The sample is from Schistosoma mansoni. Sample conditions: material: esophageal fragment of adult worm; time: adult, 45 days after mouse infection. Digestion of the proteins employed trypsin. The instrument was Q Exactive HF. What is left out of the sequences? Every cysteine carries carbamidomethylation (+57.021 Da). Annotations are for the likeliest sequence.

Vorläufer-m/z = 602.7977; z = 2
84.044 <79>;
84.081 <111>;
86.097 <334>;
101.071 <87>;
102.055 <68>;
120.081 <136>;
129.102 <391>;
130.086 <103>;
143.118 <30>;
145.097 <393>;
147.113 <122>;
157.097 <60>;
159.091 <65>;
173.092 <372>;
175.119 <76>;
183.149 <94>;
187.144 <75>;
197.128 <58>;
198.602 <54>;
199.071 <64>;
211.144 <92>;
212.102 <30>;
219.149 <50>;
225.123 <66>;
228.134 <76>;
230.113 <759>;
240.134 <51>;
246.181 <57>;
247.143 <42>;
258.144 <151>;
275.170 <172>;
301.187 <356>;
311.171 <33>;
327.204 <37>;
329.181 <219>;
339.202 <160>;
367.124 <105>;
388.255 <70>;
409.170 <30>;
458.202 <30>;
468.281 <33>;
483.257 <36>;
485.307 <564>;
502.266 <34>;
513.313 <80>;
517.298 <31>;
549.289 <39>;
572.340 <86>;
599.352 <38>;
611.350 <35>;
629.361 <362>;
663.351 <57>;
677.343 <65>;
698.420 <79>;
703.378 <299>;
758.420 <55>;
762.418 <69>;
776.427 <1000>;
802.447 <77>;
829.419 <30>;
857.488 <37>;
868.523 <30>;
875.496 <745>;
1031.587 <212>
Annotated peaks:
- 147.11: y1
- 246.18: y2
- 388.26: y4
- 517.30: y5
- 703.38: y6
- 802.45: y7
- 129.10: y1-H2O
- 130.09: y1-NH3
- 102.06: a1
- 84.04: immonium E-H2O
- 84.08: immonium K-NH3
- 159.09: immonium W
Possible peptides:
#1 EGSEVWEAAVK, 90%
Modified residues: none
Intensity explained: 16%
Bonds covered: 6 of 10
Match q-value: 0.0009
Measured neutral mass: 1203.581 Da
Residues whose order the peaks leave open: E1-E4
Probable second peptide in the scan: TAGVVFGSPIQK [z=2] - b2 173.09, b3 230.11, y2 275.17, b4 329.18, y4 485.31, y5 572.34, y6 629.36, y7 776.43, y8 875.50, y10 1031.59